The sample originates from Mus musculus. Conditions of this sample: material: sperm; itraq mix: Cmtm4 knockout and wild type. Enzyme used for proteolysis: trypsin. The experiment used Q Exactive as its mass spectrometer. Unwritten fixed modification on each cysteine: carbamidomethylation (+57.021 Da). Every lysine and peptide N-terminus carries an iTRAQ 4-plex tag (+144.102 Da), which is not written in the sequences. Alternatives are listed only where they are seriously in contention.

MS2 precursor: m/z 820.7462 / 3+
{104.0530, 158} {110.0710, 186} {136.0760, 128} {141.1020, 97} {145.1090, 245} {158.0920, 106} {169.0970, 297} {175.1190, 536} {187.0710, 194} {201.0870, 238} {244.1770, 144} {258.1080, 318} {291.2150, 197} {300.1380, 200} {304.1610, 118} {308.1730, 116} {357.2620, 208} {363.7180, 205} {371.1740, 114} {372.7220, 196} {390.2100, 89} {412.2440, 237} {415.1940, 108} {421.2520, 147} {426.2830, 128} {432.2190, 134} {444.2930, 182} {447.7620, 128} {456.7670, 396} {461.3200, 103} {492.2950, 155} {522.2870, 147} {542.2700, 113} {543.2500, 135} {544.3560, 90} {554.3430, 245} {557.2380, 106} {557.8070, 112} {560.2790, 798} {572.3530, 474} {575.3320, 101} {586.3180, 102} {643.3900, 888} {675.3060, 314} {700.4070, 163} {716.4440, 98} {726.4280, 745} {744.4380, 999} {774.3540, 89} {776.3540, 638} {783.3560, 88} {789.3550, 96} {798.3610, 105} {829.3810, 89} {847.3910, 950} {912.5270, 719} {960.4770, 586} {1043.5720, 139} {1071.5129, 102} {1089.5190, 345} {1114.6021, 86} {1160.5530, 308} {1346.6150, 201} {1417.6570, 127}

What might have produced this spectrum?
{"VLSQATPAMAGEAELATDQQER": 0.99}

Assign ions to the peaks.
104.05 is Imm-M; 141.10 is internal PA-CO; 145.11 is whole tag; 158.09 is y1-NH3; 169.10 is internal PA; 175.12 is y1; 187.07 is internal GE; 201.09 is internal EA; 244.18 is b1; 258.11 is internal QE; 300.14 is internal PAM; 304.16 is y2; 357.26 is b2; 371.17 is internal PAMA; 415.19 is y3-NH3; 426.28 is b3-H2O; 432.22 is y3; 444.29 is b3; 542.27 is y4-H2O; 543.25 is y4-NH3; 544.36 is a4; 554.34 is b4-H2O; 557.24 is internal PAMAGE; 560.28 is y4; 572.35 is b4; 643.39 is b5; 675.31 is y5; 716.44 is a6; 726.43 is b6-H2O; 744.44 is b6; 776.35 is y6; 829.38 is y7-H2O; 847.39 is y7; 912.53 is b8; 960.48 is y8; 1043.57 is b9; 1071.51 is y9-H2O; 1089.52 is y9; 1114.60 is b10; 1160.55 is y10; 1346.62 is y12; 1417.66 is y13

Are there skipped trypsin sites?
None were missed.

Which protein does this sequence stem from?
Hsp70-binding protein 1 (Hspbp1, Q99P31), residues 97 to 118.

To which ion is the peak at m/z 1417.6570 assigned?
At m/z 1417.6570 the ion is y13, which denotes the last 13 residues (AGEAELATDQQER), charge 1+.